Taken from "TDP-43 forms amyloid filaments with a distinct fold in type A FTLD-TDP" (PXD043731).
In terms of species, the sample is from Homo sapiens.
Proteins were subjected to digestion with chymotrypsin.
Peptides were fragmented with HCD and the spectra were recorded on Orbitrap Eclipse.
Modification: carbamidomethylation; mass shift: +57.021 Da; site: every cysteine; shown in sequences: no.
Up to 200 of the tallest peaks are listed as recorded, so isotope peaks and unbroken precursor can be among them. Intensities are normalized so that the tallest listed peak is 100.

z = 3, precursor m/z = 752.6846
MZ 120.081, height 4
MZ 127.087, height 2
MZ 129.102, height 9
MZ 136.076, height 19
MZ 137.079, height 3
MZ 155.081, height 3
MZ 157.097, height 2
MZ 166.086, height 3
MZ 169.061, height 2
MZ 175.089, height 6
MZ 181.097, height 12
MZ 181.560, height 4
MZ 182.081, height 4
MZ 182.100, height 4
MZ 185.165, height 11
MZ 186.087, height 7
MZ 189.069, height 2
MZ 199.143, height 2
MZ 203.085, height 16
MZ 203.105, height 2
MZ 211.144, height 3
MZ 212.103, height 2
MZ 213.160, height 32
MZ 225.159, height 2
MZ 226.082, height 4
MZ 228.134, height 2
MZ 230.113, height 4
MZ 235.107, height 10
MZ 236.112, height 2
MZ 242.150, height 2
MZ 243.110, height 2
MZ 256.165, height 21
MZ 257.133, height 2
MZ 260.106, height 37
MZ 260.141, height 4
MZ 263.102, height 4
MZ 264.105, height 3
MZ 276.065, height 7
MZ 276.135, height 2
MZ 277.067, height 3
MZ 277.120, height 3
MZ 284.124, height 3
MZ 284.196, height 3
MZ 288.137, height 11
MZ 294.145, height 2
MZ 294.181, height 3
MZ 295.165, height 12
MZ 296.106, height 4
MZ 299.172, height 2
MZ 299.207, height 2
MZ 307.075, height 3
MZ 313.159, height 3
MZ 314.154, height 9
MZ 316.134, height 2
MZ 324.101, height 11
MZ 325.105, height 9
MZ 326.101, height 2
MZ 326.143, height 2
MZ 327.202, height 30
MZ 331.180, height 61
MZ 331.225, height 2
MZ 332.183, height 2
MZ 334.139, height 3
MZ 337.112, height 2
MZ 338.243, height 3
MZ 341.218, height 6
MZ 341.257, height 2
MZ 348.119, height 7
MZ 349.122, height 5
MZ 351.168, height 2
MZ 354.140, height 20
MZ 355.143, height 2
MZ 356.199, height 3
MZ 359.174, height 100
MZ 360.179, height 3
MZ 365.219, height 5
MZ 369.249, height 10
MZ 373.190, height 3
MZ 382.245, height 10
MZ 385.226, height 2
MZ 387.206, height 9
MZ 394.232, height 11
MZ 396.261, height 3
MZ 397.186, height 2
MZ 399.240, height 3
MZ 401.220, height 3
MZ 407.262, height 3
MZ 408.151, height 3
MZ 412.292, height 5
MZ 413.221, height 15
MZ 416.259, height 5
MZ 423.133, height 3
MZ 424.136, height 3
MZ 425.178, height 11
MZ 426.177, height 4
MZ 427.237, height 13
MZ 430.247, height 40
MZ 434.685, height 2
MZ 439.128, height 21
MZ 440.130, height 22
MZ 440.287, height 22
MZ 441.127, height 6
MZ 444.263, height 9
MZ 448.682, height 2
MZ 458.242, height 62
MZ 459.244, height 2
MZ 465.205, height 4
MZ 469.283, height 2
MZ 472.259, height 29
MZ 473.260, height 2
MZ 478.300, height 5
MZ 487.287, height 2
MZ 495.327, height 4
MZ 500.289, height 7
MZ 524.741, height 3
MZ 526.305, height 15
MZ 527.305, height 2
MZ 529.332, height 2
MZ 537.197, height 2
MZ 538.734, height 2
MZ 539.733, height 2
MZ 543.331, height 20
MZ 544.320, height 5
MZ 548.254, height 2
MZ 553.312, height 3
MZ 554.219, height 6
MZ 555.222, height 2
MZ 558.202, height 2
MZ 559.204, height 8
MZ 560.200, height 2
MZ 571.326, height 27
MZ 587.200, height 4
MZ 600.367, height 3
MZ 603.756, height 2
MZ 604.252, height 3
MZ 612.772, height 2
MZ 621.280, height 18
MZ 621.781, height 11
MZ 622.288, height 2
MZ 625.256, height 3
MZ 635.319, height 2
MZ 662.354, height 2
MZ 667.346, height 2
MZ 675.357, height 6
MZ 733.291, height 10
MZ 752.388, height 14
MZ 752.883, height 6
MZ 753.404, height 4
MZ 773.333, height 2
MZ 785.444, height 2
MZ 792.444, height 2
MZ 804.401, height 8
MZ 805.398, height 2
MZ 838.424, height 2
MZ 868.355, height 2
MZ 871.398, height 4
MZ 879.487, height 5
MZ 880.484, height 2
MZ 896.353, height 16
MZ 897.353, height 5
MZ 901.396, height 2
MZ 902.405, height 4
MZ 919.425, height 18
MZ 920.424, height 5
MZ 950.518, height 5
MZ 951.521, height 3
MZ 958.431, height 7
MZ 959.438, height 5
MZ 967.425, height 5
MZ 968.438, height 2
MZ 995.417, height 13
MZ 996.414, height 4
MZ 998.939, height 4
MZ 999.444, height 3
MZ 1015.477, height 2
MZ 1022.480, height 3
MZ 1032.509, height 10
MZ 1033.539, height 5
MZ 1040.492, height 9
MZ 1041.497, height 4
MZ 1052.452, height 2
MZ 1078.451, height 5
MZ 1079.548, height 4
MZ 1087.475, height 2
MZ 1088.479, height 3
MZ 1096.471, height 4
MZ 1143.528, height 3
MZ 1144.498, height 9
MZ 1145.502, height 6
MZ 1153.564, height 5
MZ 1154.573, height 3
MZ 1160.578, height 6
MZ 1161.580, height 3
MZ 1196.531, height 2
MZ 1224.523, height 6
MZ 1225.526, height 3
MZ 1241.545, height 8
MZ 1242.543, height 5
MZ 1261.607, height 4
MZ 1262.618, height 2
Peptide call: ATRCDEYVTQLDEMQRQL - probable
Molecular formula: C92H150N28O34S2
Backbone bonds with an ion: 12 of 17
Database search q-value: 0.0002
Protein match: Protein bicaudal D homolog 1 (BICD1, Q96G01)
Location: 749-766
Order taken from the database: A1-D5, Q17-L18
Explained peaks: {"136.08": "immonium Y", "137.08": "immonium Y 13C", "155.08": "b2-18", "242.15": "y2-18", "399.24": "y3-17", "416.26": "y3", "448.68": "b7^2", "526.31": "y4-18", "527.31": "y4-18 13C", "539.73": "b9-18^2", "544.32": "y4", "603.76": "b10-18^2", "604.25": "b5", "612.77": "b10^2", "675.36": "y5", "733.29": "b6", "804.40": "y6", "805.40": "y6 13C", "868.36": "a7", "896.35": "b7", "897.35": "b7 13C", "902.41": "y7-17", "919.43": "y7", "920.42": "y7 13C", "967.43": "a8", "995.42": "b8", "996.41": "b8 13C", "998.94": "b16^2", "999.44": "b16^2 13C", "1015.48": "y8-17", "1032.51": "y8", "1078.45": "b9-18", "1096.47": "b9", "1143.53": "y9-17", "1160.58": "y9", "1161.58": "y9 13C", "1196.53": "a10", "1224.52": "b10", "1225.53": "b10 13C", "1261.61": "y10", "1262.62": "y10 13C"}